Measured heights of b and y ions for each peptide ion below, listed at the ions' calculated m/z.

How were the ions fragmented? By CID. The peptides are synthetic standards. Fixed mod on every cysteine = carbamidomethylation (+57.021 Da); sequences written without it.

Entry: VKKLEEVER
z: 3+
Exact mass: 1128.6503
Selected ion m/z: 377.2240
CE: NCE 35
m/z | Relative | annotation
:-: | :-: | :-:
902.494 | 1 | y7
774.399 | 4 | y6
727.435 | 2 | b6
661.315 | 3 | y5
598.392 | 1 | b5
532.273 | 11 | y4
515.798 | 100 | y8 2+
478.277 | 2 | b8 2+
469.350 | 10 | b4
451.751 | 67 | y7 2+
413.755 | 2 | b7 2+
403.230 | 14 | y3
387.703 | 1 | y6 2+
364.221 | 4 | b6 2+
356.266 | 8 | b3
304.162 | 11 | y2
299.700 | 4 | b5 2+
228.171 | 2 | b2
202.119 | 1 | y3 2+
175.119 | 17 | y1

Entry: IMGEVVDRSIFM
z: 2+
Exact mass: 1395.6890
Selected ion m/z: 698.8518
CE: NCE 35
m/z | Relative | annotation
:-: | :-: | :-:
1247.645 | 8 | b11
1152.572 | 16 | y10
1100.577 | 100 | b10
1095.550 | 1 | y9
987.493 | 10 | b9
966.508 | 11 | y8
900.461 | 8 | b8
867.439 | 21 | y7
768.371 | 12 | y6
744.360 | 3 | b7
653.344 | 5 | y5
642.310 | 4 | y11 2+
629.333 | 5 | b6
624.326 | 30 | b11 2+
576.790 | 4 | y10 2+
550.792 | 6 | b10 2+
530.264 | 6 | b5
497.243 | 2 | y4
494.250 | 3 | b9 2+
431.196 | 3 | b4
410.211 | 2 | y3
297.127 | 38 | y2
245.132 | 2 | b2

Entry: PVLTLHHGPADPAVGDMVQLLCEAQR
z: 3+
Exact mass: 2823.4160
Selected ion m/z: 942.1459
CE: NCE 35
m/z | Relative | annotation
:-: | :-: | :-:
1807.916 | 3 | b18
1801.857 | 1 | y16
1708.848 | 1 | b17
1686.830 | 11 | y15
1589.777 | 1 | y14
1577.807 | 2 | b16
1518.740 | 3 | y13
1462.780 | 1 | b15
1419.672 | 23 | y12
1405.759 | 9 | b14
1364.189 | 7 | y25 2+
1362.650 | 8 | y11
1325.659 | 37 | b25 2+
1314.655 | 4 | y24 2+
1306.690 | 7 | b13
1261.630 | 38 | b24 2+
1258.113 | 3 | y23 2+
1247.624 | 14 | y10
1235.653 | 12 | b12
1226.112 | 28 | b23 2+
1207.589 | 4 | y22 2+
1161.590 | 47 | b22 2+
1151.047 | 4 | y21 2+
1138.600 | 73 | b11
1116.583 | 31 | y9
1082.517 | 27 | y20 2+
1081.575 | 99 | b21 2+
1025.033 | 41 | b20 2+
1023.573 | 5 | b10
1017.515 | 51 | y8
1013.988 | 4 | y19 2+
985.477 | 7 | y18 2+
968.491 | 50 | b19 2+
952.536 | 2 | b9
904.462 | 100 | b18 2+
901.432 | 5 | y16 2+
889.456 | 43 | y7
855.484 | 36 | b8
854.927 | 36 | b17 2+
843.919 | 77 | y15 2+
798.462 | 11 | b7
795.392 | 17 | y14 2+
789.407 | 36 | b16 2+
776.372 | 55 | y6
759.874 | 10 | y13 2+
731.894 | 11 | b15 2+
710.340 | 7 | y12 2+
703.383 | 32 | b14 2+
663.288 | 63 | y5
661.403 | 7 | b6
653.849 | 17 | b13 2+
624.315 | 4 | y10 2+
618.330 | 5 | b12 2+
569.804 | 38 | b11 2+
524.344 | 4 | b5
512.290 | 3 | b10 2+
509.261 | 2 | y8 2+
503.257 | 11 | y4
476.772 | 2 | b9 2+
445.232 | 2 | y7 2+
411.260 | 4 | b4
374.215 | 12 | y3
303.178 | 5 | y2

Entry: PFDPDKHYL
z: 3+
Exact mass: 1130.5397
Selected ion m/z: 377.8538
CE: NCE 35
m/z | Relative | annotation
:-: | :-: | :-:
675.346 | 2 | y5
572.235 | 5 | b5
560.319 | 2 | y4
517.751 | 8 | y8 2+
500.730 | 6 | b8 2+
444.217 | 3 | y7 2+
432.224 | 2 | y3
419.198 | 5 | b7 2+
386.703 | 100 | y6 2+
360.155 | 75 | b3
295.165 | 6 | y2
280.663 | 10 | y4 2+
245.128 | 2 | b2
132.102 | 3 | y1

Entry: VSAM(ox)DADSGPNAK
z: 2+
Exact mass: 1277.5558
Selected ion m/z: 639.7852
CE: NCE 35
m/z | Relative | annotation
:-: | :-: | :-:
1179.495 | 5 | y12
1132.458 | 15 | b12
1092.463 | 14 | y11
1061.420 | 7 | b11
1021.425 | 21 | y10
947.378 | 2 | b10
874.390 | 58 | y9
850.325 | 10 | b9
793.303 | 8 | b8
759.363 | 35 | y8
706.271 | 26 | b7
688.326 | 55 | y7
591.244 | 15 | b6
590.251 | 39 | y12 2+
573.299 | 62 | y6
546.735 | 100 | y11 2+
520.207 | 18 | b5
511.216 | 22 | y10 2+
486.267 | 34 | y5
429.246 | 21 | y4
405.180 | 15 | b4
332.193 | 1 | y3
258.145 | 2 | b3
218.150 | 4 | y2
187.108 | 1 | b2

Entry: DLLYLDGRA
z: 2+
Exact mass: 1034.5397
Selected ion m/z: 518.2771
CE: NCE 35
m/z | Relative | annotation
:-: | :-: | :-:
946.499 | 4 | b8
807.436 | 42 | y7
790.398 | 3 | b7
733.377 | 12 | b6
694.352 | 99 | y6
618.350 | 27 | b5
531.289 | 73 | y5
505.266 | 53 | b4
473.753 | 100 | b8 2+
418.204 | 42 | y4
404.222 | 28 | y7 2+
347.680 | 2 | y6 2+
342.202 | 48 | b3
303.178 | 14 | y3
246.156 | 2 | y2
229.118 | 40 | b2

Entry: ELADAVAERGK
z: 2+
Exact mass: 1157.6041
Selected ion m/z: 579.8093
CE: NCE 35
m/z | Relative | annotation
:-: | :-: | :-:
1029.569 | 2 | y10
1012.506 | 8 | b10
955.484 | 5 | b9
916.485 | 32 | y9
845.448 | 35 | y8
799.383 | 5 | b8
730.421 | 70 | y7
670.341 | 2 | b7
659.383 | 55 | y6
599.304 | 5 | b6
560.315 | 100 | y5
515.288 | 35 | y10 2+
506.757 | 2 | b10 2+
500.235 | 10 | b5
489.278 | 22 | y4
458.746 | 55 | y9 2+
429.198 | 10 | b4
423.227 | 15 | y8 2+
365.714 | 43 | y7 2+
360.235 | 20 | y3
314.171 | 2 | b3
243.134 | 8 | b2

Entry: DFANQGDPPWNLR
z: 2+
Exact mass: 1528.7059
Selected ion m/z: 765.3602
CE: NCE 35
m/z | Relative | annotation
:-: | :-: | :-:
1355.601 | 4 | b12
1242.517 | 3 | b11
1196.581 | 2 | y10
1128.474 | 6 | b10
1082.538 | 5 | y9
954.479 | 15 | y8
897.458 | 5 | y7
782.431 | 100 | y6
748.290 | 56 | b7
707.847 | 1 | y12 2+
685.378 | 5 | y5
634.313 | 8 | y11 2+
633.263 | 3 | b6
598.794 | 7 | y10 2+
576.241 | 11 | b5
541.773 | 2 | y9 2+
448.183 | 4 | b4
402.246 | 7 | y3
334.140 | 2 | b3
288.203 | 3 | y2
263.103 | 1 | b2

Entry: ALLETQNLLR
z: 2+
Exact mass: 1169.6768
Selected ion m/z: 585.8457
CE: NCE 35
m/z | Relative | annotation
:-: | :-: | :-:
996.572 | 20 | b9
986.563 | 28 | y8
883.488 | 15 | b8
873.479 | 47 | y7
770.404 | 4 | b7
744.436 | 47 | y6
656.361 | 10 | b6
643.389 | 20 | y5
550.327 | 4 | y9 2+
528.303 | 9 | b5
515.330 | 20 | y4
493.785 | 100 | y8 2+
427.255 | 15 | b4
401.287 | 7 | y3
372.722 | 1 | y6 2+
298.213 | 12 | b3
288.203 | 22 | y2
185.128 | 8 | b2
175.119 | 8 | y1

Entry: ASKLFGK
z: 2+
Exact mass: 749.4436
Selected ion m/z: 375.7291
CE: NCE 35
m/z | Relative | annotation
:-: | :-: | :-:
679.414 | 21 | y6
604.345 | 13 | b6
592.382 | 58 | y5
547.324 | 13 | b5
464.287 | 100 | y4
400.255 | 19 | b4
351.203 | 48 | y3
340.211 | 100 | y6 2+
296.694 | 53 | y5 2+
287.171 | 8 | b3
204.134 | 20 | y2
159.076 | 14 | b2
147.113 | 10 | y1

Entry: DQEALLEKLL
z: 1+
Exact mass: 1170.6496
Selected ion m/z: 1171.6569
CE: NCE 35
m/z | Relative | annotation
:-: | :-: | :-:
1056.630 | 7 | y9
1040.562 | 100 | b9
928.571 | 42 | y8
927.478 | 11 | b8
799.529 | 64 | y7
728.492 | 7 | y6
670.341 | 42 | b6
615.408 | 11 | y5
557.257 | 33 | b5
502.324 | 9 | y4
444.173 | 11 | b4
373.281 | 7 | y3

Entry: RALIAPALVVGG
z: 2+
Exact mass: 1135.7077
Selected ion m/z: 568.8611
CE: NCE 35
m/z | Relative | annotation
:-: | :-: | :-:
1004.661 | 2 | b10
909.577 | 4 | y10
905.593 | 41 | b9
806.525 | 15 | b8
693.441 | 6 | b7
683.409 | 4 | y8
622.404 | 4 | b6
612.372 | 7 | y7
531.345 | 100 | b11 2+
525.351 | 16 | b5
515.319 | 3 | y6
502.834 | 98 | b10 2+
453.300 | 95 | b9 2+
444.282 | 3 | y5
403.766 | 9 | b8 2+
331.198 | 4 | y4
232.129 | 9 | y3
228.146 | 2 | b2